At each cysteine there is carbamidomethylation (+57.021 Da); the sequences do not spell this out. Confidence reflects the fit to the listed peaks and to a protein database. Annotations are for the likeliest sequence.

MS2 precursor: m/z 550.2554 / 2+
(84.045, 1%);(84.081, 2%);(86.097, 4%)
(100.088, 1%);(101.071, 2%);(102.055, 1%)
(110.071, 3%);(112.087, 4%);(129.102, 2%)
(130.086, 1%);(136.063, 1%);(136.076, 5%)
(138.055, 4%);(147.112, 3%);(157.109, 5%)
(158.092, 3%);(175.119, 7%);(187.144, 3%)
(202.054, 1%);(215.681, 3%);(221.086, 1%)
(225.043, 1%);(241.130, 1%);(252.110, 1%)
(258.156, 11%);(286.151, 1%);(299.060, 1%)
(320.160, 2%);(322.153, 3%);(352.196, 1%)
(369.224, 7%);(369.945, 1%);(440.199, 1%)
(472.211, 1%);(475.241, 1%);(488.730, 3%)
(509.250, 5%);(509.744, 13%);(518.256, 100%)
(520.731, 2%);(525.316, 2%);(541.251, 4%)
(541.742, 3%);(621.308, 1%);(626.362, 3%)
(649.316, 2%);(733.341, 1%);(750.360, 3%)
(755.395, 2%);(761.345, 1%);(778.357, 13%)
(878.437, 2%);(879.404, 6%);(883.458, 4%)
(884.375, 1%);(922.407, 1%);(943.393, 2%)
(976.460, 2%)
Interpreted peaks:
  84.045 immonium E-H2O
  102.055 immonium E
  112.087 immonium R-NH3
  136.076 immonium Y
  157.109 y1-H2O
  158.092 y1-NH3
  175.119 y1
  258.156 y2-CH4SO
  322.153 y2
  472.211 y7^2+
  518.256 p-CH4SO^2+
  541.251 p-H2O^2+
  541.742 p-NH3^2+
  649.316 b5
  750.360 a6
  778.357 b6
  879.404 y7-CH4SO
  943.393 y7
Peptide matches:
#1 RPMTYEM(ox)R	0.95
Formula: C45H74N14O14S2
Theoretical neutral mass: 1098.4950 Da
Explained intensity: 64%
Backbone bonds with an ion: 4 of 7
Neutral mass: 1098.496 Da
Order not shown by the fragments: P2-Y5

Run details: Taxonomy: Segatella baroniae B14. Recorded for this sample: strain: B14; material: cells; medium: M2-B. Digestion of the proteins employed trypsin. These are HCD spectra acquired on Q Exactive HF.